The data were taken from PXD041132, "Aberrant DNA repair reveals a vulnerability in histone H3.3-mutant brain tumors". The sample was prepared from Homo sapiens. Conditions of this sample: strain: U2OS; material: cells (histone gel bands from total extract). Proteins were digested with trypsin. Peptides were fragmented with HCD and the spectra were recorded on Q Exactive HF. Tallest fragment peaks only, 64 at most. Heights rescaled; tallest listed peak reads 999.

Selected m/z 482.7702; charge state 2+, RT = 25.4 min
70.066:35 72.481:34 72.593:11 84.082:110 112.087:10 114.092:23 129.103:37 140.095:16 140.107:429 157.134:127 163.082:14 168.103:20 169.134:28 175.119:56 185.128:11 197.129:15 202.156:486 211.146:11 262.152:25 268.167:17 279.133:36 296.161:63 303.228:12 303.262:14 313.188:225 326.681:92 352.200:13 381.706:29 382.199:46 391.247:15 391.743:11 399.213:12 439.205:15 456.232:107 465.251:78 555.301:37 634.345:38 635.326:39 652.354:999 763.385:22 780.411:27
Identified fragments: imm. P at 70.066; imm. R-NH3 at 112.087; a1 at 157.134; internal PV-CO at 169.134; y1 at 175.119; internal PV at 197.129; y2 at 262.152; b2-NH3 at 296.161; b2 at 313.188; y6++ at 326.681; b6++ at 352.200; y7-H2O++ at 381.706; y7-NH3++ at 382.199; y3 at 399.213; y4-NH3 at 439.205; y4 at 456.232; y5 at 555.301; y6-H2O at 634.345; y6-NH3 at 635.326; y6 at 652.354; y7-NH3 at 763.385; y7 at 780.411
Putative IDs:
1. K(prop)QPVGHSR (65%)
2. (prop)-KQPVGHSR (25%)
The peaks do not settle the modification site.
Protein match: ATP synthase mitochondrial F1 complex assembly factor 1 (ATPAF1, Q5TC12) | Protein positions: 107-114 | Organism: Homo sapiens | Observed mass: 963.526 Da